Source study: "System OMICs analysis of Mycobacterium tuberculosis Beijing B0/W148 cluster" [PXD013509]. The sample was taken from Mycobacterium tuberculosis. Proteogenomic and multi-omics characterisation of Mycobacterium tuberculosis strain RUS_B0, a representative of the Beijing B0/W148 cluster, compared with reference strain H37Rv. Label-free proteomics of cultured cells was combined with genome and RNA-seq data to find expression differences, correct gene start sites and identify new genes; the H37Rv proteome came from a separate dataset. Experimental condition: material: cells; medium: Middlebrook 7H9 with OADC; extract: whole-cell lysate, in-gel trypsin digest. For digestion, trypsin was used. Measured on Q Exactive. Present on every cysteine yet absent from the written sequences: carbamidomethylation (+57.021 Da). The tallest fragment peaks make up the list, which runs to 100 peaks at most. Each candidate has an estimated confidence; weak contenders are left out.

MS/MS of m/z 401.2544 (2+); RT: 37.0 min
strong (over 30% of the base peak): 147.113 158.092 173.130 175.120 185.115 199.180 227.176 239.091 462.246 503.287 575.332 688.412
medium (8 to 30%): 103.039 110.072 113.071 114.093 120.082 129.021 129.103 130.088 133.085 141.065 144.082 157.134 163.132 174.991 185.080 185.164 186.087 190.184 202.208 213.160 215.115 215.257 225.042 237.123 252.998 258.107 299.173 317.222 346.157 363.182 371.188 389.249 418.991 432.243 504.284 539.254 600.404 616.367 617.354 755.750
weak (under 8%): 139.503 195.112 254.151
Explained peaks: y1 175.120; y3 363.182; y4 462.246; y5 575.332; y6 688.412; b2 227.176; y1-NH3 158.092; y2-NH3 215.115; y3-NH3 346.157; a2 199.180
Candidate: ILIVMGR [confident, 99%]
Formula: C36H68N10O8S
Monoisotopic mass: 800.4942 Da
Mass error: +0.0 ppm
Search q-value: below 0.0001
Protein: Probable acyl-CoA dehydrogenase FadE2 (fadE2, P96831)